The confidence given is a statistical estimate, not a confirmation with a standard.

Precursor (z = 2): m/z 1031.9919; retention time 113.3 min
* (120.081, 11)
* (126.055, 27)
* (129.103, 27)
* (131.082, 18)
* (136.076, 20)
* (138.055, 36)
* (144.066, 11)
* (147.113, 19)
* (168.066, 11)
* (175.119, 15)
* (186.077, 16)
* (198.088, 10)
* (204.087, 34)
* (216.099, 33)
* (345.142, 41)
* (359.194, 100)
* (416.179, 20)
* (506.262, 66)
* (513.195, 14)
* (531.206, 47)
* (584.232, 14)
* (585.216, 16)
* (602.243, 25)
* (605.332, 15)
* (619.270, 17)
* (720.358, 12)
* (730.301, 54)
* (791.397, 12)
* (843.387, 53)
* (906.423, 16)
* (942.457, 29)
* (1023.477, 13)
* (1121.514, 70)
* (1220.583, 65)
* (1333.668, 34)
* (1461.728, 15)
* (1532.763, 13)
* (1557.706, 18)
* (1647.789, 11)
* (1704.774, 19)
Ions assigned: 147.113 (y1 +K); 359.194 (y3 +PD); 506.262 (y4 +F); 605.332 (y5 +V); 720.358 (y6 +D); 791.397 (y7 +A); 906.423 (y8 +D); 1121.514 (y10 +SQ); 1220.583 (y11 +V); 1333.668 (y12 +I); 1461.728 (y13 +Q); 1532.763 (y14 +A); 1647.789 (y15 +D); 216.099 (b2 +[Carbamidomethyl]-TG); 345.142 (b3 +E); 416.179 (b4 +A); 531.206 (b5 +D); 602.243 (b6 +A); 730.301 (b7 +Q); 843.387 (b8 +I); 942.457 (b9 +V); 1557.706 (b15); 1704.774 (b16 +F); 129.103 (y1-H2O); 198.088 (b2-H2O); 513.195 (b5-H2O); 584.232 (b6-H2O); 131.082 (a1); 1023.477 (p-NH3²⁺); 120.081 (imm. F)
Peptide candidates: {"[Carbamidomethyl]-TGEADAQIVSQDADVFPDK": "65%", "another sequence or form": "35%"}
Measured neutral mass: 2061.969 Da

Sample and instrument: Organism of origin: Bombyx mori. Sample details: extract: HILIC glycopeptide enrichment, trypsin in-solution digest. Protease used: trypsin. Spectra were recorded on Q Exactive HF using HCD fragmentation.